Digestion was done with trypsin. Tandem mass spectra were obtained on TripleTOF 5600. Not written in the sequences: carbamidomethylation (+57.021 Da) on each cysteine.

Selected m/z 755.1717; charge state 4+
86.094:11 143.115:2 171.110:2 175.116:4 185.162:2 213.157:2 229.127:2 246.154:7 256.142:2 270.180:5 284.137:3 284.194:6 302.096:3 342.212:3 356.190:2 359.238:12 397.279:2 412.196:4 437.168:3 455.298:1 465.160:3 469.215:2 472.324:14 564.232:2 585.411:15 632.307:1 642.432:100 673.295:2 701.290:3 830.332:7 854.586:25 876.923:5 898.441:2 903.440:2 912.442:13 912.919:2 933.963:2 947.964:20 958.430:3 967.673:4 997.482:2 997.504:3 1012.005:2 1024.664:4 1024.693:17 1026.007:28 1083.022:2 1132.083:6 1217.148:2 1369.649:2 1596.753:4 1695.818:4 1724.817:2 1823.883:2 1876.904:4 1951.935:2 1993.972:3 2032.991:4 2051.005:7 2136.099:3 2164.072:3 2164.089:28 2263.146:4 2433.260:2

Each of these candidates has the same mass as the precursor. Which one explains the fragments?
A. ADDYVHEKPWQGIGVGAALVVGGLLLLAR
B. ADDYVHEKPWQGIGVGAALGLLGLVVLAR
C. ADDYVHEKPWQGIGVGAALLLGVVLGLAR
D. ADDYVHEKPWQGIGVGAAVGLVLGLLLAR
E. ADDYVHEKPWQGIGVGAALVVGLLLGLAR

D - ADDYVHEKPWQGIGVGAAVGLVLGLLLAR.

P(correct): 0.99
What each peak is: y1+ (175.116) | y2-NH3+ (229.127) | y2+ (246.154) | IGV internal (270.180) | b3+ (302.096) | y3-NH3+ (342.212) | y3+ (359.238) | LGLL internal (397.279) | a4+ (437.168) | y4-NH3+ (455.298) | b4+ (465.160) | y4+ (472.324) | b5+ (564.232) | y5+ (585.411) | b18+++ (632.307) | y6+ (642.432) | a6+ (673.295) | b6+ (701.290) | b7+ (830.332) | y8+ (854.586) | b16++ (876.923) | b17-H2O++ (903.440) | b17++ (912.442) | b18++ (947.964) | b8+ (958.430) | y9+ (967.673) | b19++ (997.482) | y10+ (1024.693) | b20++ (1026.007) | b22++ (1132.083) | b24++ (1217.148) | b14+ (1596.753) | b15+ (1695.818) | b17+ (1823.883) | b18-H2O+ (1876.904) | b19+ (1993.972) | b20-H2O+ (2032.991) | b20+ (2051.005) | a21+ (2136.099) | b21+ (2164.089) | b22+ (2263.146) | b24+ (2433.260)